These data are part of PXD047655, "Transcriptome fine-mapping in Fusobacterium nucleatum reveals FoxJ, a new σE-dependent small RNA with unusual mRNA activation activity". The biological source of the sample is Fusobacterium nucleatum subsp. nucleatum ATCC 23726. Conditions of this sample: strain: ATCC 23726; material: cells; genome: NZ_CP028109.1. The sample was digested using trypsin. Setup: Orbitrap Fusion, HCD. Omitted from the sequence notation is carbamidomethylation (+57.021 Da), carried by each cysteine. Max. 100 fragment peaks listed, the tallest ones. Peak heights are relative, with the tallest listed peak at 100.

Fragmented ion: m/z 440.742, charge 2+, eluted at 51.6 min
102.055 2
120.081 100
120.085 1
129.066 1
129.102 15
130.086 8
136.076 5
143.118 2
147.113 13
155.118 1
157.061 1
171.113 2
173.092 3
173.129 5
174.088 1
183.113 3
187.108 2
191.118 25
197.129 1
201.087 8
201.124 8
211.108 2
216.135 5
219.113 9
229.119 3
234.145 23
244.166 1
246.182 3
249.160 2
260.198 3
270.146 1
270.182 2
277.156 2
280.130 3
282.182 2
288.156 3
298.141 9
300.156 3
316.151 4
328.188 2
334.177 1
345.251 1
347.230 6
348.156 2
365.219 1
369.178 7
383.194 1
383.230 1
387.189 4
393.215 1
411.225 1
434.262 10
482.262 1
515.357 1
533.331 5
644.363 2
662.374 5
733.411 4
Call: FAEVSISK
Confidence: almost certain
Other possibilities: none in contention
Molecular formula: C40H65N9O13
Monoisotopic mass: 879.4702 Da
Intensity explained: 85%
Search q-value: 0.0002
Precursor neutral mass: 879.469 Da
Order taken from the database: none
Explained peaks: 120.081 -> imm. F, 191.118 -> a2, 234.145 -> y2, 129.102 -> y1-H2O, 147.113 -> y1, 434.262 -> y4, 219.113 -> b2, 298.141 -> int. EVS-H2O, 201.087 -> int. AE, 201.124 -> int. SI, 130.086 -> y1-NH3, 347.230 -> y3, 216.135 -> y2-H2O, 533.331 -> y5, 662.374 -> y6, 173.129 -> int. SI-CO, 316.151 -> int. EVS, 733.411 -> y7, 387.189 -> int. AEVS, 229.119 -> int. EV, 300.156 -> int. AEV, 183.113 -> int. SI-H2O, 288.156 -> int. SIS, 173.092 -> int. AE-CO, 644.363 -> y6-H2O, 187.108 -> int. VS, 102.055 -> imm. E, 211.108 -> int. EV-H2O, 348.156 -> b3, 270.146 -> int. SIS-H2O